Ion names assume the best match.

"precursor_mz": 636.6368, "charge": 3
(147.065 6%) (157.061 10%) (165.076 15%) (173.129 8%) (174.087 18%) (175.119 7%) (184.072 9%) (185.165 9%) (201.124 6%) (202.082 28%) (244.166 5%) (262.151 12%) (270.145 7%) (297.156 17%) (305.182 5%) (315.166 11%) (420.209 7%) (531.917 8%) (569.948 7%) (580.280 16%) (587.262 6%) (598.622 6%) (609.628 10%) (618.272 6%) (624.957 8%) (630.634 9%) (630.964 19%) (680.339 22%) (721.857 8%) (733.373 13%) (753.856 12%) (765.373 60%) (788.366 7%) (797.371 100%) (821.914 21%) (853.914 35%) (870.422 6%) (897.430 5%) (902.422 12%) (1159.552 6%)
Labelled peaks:
797.371 → y13(2+)
765.373 → y13-CH4SO(2+)
853.914 → y14(2+)
202.082 → b2
680.339 → y11(2+)
821.914 → y14-CH4SO(2+)
630.964 → p-NH3(3+)
174.087 → a2
297.156 → b3-H2O
580.280 → y9(2+)
753.856 → y12(2+)
262.151 → y2
315.166 → b3
630.634 → p-H2O(3+)
184.072 → b2-H2O
173.129 → internal SI-CO
531.917 → y13(3+)
721.857 → y12-CH4SO(2+)
788.366 → y13-H2O(2+)
175.119 → y1
598.622 → y15(3+)
201.124 → internal SI
1159.552 → y9
897.430 → y15(2+)
Best match: NSISM(ox)SIHLNKM(ox)EESR
Match probability: 99%
Also possible: none
Mods: oxidation on M5 and oxidation on M12; Calculated monoisotopic mass: 1906.8877 Da; Mass error: +0.5 ppm; Protein: Microtubule dependent motor protein (Klp61F, Q0PQ31); Species: Drosophila melanogaster; Stretches of unproven order: S6-I7, H8-E14

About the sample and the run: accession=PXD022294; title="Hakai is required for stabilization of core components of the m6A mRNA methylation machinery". The sample material stems from Drosophila melanogaster. The sample: strain: S2R+; material: cells; genotype: control knockdown (lacZ dsRNA). Protease for the digest: trypsin. Instrument: Q Exactive Plus; fragmentation: HCD.